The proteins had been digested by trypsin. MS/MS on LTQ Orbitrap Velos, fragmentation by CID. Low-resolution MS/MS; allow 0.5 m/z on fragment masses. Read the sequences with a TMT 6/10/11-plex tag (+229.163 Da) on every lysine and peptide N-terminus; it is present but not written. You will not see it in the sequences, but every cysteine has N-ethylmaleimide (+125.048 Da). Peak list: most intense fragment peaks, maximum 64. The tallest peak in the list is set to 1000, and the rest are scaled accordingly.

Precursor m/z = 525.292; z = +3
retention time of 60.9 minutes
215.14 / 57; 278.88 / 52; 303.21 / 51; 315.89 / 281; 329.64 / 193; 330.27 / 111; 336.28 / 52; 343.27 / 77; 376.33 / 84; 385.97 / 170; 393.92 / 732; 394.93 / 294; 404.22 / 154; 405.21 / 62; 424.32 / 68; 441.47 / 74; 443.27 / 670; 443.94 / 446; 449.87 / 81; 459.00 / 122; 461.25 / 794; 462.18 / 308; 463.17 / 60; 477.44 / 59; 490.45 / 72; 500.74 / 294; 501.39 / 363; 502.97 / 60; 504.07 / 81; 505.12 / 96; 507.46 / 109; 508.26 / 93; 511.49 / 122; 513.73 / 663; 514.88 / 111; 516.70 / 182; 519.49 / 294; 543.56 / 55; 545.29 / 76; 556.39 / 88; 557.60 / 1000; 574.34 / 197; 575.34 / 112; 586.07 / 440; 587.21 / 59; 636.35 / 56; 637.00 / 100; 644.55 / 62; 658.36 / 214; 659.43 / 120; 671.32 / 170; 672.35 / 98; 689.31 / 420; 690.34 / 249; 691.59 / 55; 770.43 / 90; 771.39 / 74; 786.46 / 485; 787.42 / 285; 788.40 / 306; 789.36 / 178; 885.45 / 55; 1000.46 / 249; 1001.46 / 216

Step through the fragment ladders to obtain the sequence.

The uncharged mass of the precursor at m/z 525.292 (3+) is 1572.854 Da.

In the y series, reading runs from the C-terminus and begins at water plus a proton (19.018):
y2 303.21: +284.19 = a gap that may be F + H, or H + M(+15.99), or Q + R (this step gives no order)
y3 404.22: +101.01 = T
y4 461.25: +57.03 = G
y5 574.34: +113.09 = L/I
y6 689.31: +114.97 = D
y7 788.40: +99.09 = V
From the end of the y ladder to the whole peptide (MH+): 785.46 = an unread stretch

From the N-terminus, the b series, with one proton (1.007) as its origin:
b2 545.29: +544.28 = a gap that may be C(+125.05) + S, or E + W, after taking off the terminal +229.16 (this step gives no order)
b3 658.36: +113.07 = L/I
b4 786.46: +128.10 = Q
b5 885.45: +98.99 = V
b6 1000.46: +115.01 = D

Combined: [544.28]LQVDLGT[284.19]. These steps give only the mass of each gap. Leu and Ile weigh the same, so both are written L.

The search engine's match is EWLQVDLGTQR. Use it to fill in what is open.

- [TMT6plex]-EW: calculated 544.285, observed 544.28
- QR: calculated 284.160, observed 284.19
Whole peptide: calculated 1572.846 Da, measured 1572.854.

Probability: 0.99
Interpreted peaks:
- y2, 303.21
- y6-H2O++, 336.28
- y3, 404.22
- b5++, 443.27
- y8-H2O++, 449.87
- y8++, 459.00
- y4, 461.25
- y4 13C, 462.18
- b6++, 500.74
- precursor-H2O+++, 519.49
- b2, 545.29
- b7++, 557.60
- y5, 574.34
- b8++, 586.07
- b9++, 636.35
- b3, 658.36
- b3 13C, 659.43
- y6-H2O, 671.32
- y6-H2O 13C, 672.35
- y6, 689.31
- y6 13C, 690.34
- y7-H2O, 770.43
- b4, 786.46
- b4 13C, 787.42
- y7, 788.40
- y7 13C, 789.36
- b5, 885.45
- b6, 1000.46